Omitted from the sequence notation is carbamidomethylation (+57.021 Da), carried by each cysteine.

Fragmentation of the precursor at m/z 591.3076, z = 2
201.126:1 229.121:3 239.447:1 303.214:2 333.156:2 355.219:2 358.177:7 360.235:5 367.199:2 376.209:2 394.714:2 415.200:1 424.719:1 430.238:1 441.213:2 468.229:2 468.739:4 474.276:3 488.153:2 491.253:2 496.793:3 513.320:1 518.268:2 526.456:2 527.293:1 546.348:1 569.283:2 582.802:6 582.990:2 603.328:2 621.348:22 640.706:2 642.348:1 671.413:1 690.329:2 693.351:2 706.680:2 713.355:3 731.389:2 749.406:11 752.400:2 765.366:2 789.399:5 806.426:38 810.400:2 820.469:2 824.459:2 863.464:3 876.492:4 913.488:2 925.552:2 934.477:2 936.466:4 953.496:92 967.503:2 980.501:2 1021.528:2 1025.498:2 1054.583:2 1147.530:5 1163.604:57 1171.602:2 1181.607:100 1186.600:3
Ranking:
1) EVFGQFNGKR [0.99]
PTMs: none; Chemical formula: C53H80N16O15; Calculated monoisotopic mass: 1180.5989 Da; Matched intensity: 67%; Backbone bonds with an ion: 7 of 9; Protein: Complement component C9 (C9, P02748); Protein positions: 68-77; Neutral mass: 1180.601 Da
Fragment annotation:
a2 201.126
b2 229.121
y2 303.214
int(FGQ) 333.156
b3-H2O 358.177
y3 360.235
b4-H2O 415.200
y8-NH3²⁺ 468.739
y4 474.276
y9-NH3²⁺ 518.268
y5 621.348
b6-H2O 690.329
y6 749.406
y7-NH3 789.399
y7 806.426
y8-NH3 936.466
y8 953.496
precursor 1181.607

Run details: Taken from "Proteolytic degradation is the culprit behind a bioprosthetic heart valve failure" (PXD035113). Taxon: Homo sapiens. The digestion used trypsin. The experiment used maXis as its mass spectrometer.